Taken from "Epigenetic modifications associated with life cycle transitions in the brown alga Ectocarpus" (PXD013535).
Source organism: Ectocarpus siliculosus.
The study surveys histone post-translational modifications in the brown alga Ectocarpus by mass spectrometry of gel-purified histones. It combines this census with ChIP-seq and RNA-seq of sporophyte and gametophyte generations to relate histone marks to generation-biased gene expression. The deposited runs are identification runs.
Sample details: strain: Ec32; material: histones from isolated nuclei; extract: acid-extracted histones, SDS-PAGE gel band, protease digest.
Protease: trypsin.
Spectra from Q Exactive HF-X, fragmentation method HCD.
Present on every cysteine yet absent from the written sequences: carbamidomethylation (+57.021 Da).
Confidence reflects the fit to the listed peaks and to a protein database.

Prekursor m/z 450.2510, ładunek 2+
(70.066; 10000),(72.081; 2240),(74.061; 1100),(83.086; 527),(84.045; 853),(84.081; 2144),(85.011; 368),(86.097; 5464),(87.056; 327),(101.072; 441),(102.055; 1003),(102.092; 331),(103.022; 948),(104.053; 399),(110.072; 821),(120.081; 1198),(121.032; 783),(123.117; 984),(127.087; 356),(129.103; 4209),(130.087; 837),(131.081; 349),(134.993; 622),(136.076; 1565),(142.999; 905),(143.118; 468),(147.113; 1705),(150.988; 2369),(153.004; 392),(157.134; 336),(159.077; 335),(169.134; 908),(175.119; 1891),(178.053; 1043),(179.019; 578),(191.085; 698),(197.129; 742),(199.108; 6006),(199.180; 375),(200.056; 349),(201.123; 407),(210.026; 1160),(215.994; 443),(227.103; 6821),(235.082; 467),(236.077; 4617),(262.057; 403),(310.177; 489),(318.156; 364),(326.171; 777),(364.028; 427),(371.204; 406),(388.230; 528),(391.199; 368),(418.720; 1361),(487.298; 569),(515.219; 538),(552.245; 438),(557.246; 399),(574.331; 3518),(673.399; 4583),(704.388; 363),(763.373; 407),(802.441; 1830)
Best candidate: PEVSVNVR (99%)
Elemental formula: C38H66N12O13
Calculated mass: 898.4872 Da
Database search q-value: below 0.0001
Source protein: Ubiquitin family protein, expressed (Esi_0211_0010, D7FR67)
Position in protein: 2-9
Neutral mass: 898.487 Da
Order not shown by the fragments: N6-V7
Marked peaks: Imm-P at 70.066; Imm-V at 72.081; Imm-E-H2O at 84.045; Imm-N at 87.056; Imm-E at 102.055; y1 at 175.119; a2 at 199.108; b2 at 227.103; b3 at 326.171; y3-NH3 at 371.204; y3 at 388.230; y4 at 487.298; y5 at 574.331; y6 at 673.399; y7 at 802.441